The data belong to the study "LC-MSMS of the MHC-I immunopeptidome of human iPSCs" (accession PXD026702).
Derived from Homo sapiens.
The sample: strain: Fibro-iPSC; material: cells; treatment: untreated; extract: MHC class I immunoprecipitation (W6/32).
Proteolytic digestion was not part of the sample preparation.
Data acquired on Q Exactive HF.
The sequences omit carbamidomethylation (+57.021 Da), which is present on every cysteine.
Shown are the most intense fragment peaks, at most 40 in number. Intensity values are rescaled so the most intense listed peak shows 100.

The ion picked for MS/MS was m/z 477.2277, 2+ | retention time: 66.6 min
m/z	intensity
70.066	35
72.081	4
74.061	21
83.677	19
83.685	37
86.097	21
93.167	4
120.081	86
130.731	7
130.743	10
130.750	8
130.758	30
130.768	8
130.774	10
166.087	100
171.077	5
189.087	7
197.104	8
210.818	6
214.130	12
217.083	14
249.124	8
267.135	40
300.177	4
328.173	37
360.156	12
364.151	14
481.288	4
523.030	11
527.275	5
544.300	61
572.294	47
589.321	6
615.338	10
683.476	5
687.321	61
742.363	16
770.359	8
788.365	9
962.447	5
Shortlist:
1. GRNPFDTF (99%)
PTMs: none; Monoisotopic mass: 952.4403 Da; Bonds covered: 5 of 7; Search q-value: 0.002; Protein: DnaJ homolog subfamily B member 1 (DNAJB1, P25685); Neutral mass: 952.441 Da
Fragment matches: 70.066 is imm P | 74.061 is imm T | 120.081 is imm F | 166.087 is y(1) | 189.087 is internal DT-28 | 197.104 is b(2)-17 | 214.130 is b(2) | 217.083 is internal DT | 249.124 is y(2)-18 | 267.135 is y(2) | 300.177 is a(3) | 328.173 is b(3) | 360.156 is internal PFD | 364.151 is y(3)-18 | 544.300 is a(5) | 572.294 is b(5) | 687.321 is b(6) | 770.359 is b(7)-18 | 788.365 is b(7)